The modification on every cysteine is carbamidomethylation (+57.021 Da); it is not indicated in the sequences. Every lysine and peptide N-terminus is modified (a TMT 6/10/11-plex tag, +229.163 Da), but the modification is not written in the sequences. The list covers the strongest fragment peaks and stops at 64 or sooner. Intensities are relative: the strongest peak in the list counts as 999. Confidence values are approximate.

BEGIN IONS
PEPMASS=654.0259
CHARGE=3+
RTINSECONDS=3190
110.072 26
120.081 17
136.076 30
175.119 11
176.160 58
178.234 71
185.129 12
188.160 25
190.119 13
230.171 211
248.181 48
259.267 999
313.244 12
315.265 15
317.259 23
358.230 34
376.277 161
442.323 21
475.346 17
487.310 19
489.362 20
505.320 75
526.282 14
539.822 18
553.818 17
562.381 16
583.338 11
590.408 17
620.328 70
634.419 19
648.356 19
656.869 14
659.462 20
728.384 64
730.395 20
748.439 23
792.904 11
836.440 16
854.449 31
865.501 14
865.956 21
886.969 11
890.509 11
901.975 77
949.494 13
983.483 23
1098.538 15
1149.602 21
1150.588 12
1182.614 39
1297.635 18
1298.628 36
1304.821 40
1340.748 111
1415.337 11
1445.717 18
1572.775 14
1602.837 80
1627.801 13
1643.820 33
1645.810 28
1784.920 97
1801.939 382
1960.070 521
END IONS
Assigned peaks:
F immonium 120.08
whole tag 230.17
b1 358.23
y1 376.28
y2-18 487.31
y2 505.32
b5^2 553.82
b3 620.33
precursor-17^3 648.36
b8^2 728.38
b9^2 792.90
y5-18 836.44
y5 854.45
y6 983.48
y9 1602.84
precursor 1960.07
Peptide matches:
  QFDKESFDEK: 99%
Mods: only the fixed ones
Molecular formula: C80[13C]12H141N16[15N]3O27
Theoretical neutral mass: 1959.0558 Da
Precursor error: +0.0 ppm
Backbone bonds with an ion: 6 of 9
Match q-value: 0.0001
From protein: Sporulation protein YdcC (ydcC, P96619)
Protein positions: 200-209
Taxon: Bacillus subtilis
Neutral mass: 1959.056 Da
Order not shown by the fragments: F2-D3, S6-D8

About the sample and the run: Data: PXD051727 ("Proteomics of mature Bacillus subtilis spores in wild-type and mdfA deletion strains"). Sample origin: Bacillus subtilis PY79. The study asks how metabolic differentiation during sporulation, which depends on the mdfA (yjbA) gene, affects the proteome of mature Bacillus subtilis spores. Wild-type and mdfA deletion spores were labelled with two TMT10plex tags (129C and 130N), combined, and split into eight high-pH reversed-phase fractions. Sample conditions: strain: PY79; material: mature spores; extract: high pH reversed-phase peptide fraction; fraction: 3. The sample was digested using trypsin. The instrument was Orbitrap Fusion.